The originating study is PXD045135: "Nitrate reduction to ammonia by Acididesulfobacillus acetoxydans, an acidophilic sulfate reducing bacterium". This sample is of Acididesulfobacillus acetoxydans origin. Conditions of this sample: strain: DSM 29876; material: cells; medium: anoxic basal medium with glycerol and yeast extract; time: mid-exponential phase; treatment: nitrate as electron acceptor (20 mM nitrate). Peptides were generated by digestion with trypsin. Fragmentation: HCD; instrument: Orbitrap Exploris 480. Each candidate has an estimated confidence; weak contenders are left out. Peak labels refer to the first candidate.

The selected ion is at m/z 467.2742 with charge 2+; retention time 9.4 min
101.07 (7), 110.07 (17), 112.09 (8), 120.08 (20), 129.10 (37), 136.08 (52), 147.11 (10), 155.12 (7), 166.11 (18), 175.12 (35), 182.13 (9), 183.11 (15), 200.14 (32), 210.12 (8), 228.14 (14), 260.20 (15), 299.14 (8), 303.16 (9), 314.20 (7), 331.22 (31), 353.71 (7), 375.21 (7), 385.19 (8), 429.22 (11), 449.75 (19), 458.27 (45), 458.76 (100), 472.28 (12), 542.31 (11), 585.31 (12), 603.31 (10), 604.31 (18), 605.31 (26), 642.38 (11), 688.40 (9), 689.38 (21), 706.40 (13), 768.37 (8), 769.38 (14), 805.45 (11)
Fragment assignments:
- y1-H2O, 129.10
- Imm-Y, 136.08
- y1, 147.11
- y2, 260.20
- p-H2O++, 458.27
- p-NH3++, 458.76
- y4, 472.28
- b5-NH3, 542.31
- y6, 642.38
- y7, 805.45
Suggested sequence: KYVAPDLK
Estimated confidence: confident, 99%
Monoisotopic mass: 932.5331 Da; Precursor error: +0.8 ppm; Share of listed intensity explained: 42%; Source protein: Uncharacterized protein (DEACI_0266, A0A8S0X2Z7)